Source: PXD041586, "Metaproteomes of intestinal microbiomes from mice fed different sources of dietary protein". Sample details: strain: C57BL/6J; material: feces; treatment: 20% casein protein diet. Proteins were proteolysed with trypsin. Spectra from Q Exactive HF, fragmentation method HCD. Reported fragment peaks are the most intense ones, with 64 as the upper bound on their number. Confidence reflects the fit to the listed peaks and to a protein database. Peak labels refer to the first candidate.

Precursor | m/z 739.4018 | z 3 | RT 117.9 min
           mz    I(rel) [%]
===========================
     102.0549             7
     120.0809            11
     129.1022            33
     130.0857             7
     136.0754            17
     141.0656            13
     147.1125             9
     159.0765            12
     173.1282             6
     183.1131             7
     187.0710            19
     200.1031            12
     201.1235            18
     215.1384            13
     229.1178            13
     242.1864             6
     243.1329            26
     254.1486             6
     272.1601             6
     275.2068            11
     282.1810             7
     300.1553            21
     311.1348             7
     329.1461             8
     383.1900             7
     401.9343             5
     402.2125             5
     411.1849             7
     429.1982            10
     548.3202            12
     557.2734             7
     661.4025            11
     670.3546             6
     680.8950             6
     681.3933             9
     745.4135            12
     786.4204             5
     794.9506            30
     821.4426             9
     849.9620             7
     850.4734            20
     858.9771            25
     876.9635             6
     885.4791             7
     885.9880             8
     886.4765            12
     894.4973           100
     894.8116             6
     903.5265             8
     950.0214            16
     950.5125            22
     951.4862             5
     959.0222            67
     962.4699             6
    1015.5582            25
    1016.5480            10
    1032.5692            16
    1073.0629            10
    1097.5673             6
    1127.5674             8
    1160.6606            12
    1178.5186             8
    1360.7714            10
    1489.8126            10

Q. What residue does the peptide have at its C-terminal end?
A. Lysine (K)

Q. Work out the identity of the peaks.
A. imm(E) (102.05), y1-H2O (129.10), y1-NH3 (130.09), y1 (147.11), a2 (159.08), int(SL-CO) (173.13), int(SL-H2O) (183.11), b2 (187.07), int(AQ) (200.10), int(SL) (201.12), int(LE-CO) (215.14), int(DL) (229.12), int(LK) (242.19), int(LE) (243.13), a3 (272.16), y2 (275.21), b3 (300.16), int(EAQ-H2O) (311.13), int(EAQ) (329.15), int(C[Carbamidomethyl]LK) (402.21), b4-H2O (411.18), b4 (429.20), y4 (548.32), y5 (661.40), y11(2+) (680.90), y11(2+) iso1 (681.39), y12(2+) (745.41), y13(2+) (794.95), y14-H2O(2+) (849.96), y14-NH3(2+) (850.47), y14(2+) (858.98), y15-H2O(2+) (885.48), y15-NH3(2+) (885.99), y15(2+) (894.50), y7 (903.53), y16-H2O(2+) (950.02), y16-NH3(2+) (950.51), y16(2+) (959.02), y17(2+) (1015.56), y8 (1032.57), y18(2+) (1073.06), y9 (1160.66), y11 (1360.77), y12 (1489.81)

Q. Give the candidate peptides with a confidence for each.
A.
1. ADLEAQVESLKEELLC[Carbamidomethyl]LKK, confident